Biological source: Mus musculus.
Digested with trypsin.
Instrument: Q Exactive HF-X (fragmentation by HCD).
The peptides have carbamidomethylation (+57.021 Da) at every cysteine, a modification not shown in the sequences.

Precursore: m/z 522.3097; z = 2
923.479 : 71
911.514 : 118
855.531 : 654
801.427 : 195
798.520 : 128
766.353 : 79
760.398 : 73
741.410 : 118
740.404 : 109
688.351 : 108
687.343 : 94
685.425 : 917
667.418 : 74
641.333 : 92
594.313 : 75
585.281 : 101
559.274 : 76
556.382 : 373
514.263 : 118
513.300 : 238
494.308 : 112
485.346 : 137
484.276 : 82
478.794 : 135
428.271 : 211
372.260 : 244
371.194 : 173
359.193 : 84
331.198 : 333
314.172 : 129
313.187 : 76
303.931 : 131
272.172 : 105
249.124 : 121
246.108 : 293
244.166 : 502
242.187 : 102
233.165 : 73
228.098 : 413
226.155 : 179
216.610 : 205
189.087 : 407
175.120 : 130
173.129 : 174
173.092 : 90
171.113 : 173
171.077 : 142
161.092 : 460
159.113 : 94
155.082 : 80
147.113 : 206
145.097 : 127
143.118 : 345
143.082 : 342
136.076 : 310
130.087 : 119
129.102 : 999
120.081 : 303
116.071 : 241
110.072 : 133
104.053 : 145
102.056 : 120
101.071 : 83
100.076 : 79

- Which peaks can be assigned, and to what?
  y1 at 147.113, y2 at 244.166, y3 at 372.260, y4 at 485.346, y5 at 556.382, y6 at 685.425, y8 at 855.531, y8^2 at 428.271, y9^2 at 478.794, b2 at 189.087, b3 at 246.108, b4 at 359.193, b6 at 559.274, y1-18 at 129.102, y1-17 at 130.087, y2-18 at 226.155, y6-18 at 667.418, b2-18 at 171.077, b3-18 at 228.098, a2 at 161.092, a4 at 331.198, precursor-18^2 at 513.300, internal-GI-28 at 143.118, internal-GI at 171.113, internal-IK at 242.187, internal-IEA at 314.172, internal-GIEA at 371.194, imm. E at 102.056

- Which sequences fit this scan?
  STGIEAIKPK [99%]

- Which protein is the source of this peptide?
  Complement factor H (Cfh, P06909), residues 757 to 766.

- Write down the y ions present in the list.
  y1, y2, y3, y4, y5, y6, y8 and y9.